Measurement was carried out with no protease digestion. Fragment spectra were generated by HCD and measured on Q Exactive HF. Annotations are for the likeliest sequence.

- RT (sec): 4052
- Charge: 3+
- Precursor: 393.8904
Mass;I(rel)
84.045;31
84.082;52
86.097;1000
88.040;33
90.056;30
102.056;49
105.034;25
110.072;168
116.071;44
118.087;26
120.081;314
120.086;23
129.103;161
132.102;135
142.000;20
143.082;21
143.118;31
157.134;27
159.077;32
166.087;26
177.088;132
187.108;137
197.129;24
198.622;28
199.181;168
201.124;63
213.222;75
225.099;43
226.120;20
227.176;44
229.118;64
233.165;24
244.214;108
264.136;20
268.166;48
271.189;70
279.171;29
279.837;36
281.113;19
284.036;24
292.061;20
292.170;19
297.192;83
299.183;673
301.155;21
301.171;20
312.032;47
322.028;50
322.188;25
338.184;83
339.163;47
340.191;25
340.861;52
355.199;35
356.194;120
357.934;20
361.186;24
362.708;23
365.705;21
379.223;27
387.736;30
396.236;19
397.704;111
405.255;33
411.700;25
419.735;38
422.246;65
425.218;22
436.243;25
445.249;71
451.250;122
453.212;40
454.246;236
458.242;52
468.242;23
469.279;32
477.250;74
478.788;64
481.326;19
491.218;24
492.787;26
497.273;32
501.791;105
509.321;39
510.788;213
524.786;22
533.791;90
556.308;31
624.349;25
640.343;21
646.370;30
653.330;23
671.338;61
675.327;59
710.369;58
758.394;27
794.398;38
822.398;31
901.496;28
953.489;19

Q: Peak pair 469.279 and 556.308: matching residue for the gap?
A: Taking the difference yields 87.029, in agreement with serine (S), residue mass 87.032.

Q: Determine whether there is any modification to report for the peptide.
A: No, none.

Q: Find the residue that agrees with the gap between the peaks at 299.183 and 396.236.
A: The step is 97.053; proline (P) has residue mass 97.053 and matches it.

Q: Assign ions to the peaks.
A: imm L/I = 86.10; imm D = 88.04; imm H = 110.07; y1 = 132.10; b4++ = 198.62; y2-H2O = 201.12; a3 = 271.19; b3 = 299.18; y3-H2O = 338.18; y3 = 356.19; b4 = 396.24; int SIHS = 425.22; int DSIH = 453.21; y4 = 469.28; a5 = 481.33; b5 = 509.32; b10++ = 524.79; y5 = 556.31; b6 = 624.35; y6-H2O = 653.33; y6 = 671.34

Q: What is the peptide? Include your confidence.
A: RAAPLDSIHSL (90%)

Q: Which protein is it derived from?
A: Fatty acid synthase (FASN, P49327), residues 2275 to 2285.

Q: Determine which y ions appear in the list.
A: y1, y3, y4, y5 and y6.

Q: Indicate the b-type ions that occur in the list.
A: b3, b4, b5, b6 and b10.

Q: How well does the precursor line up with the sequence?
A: Taking 393.8875 as the calculated m/z, the error equals +7.3 ppm.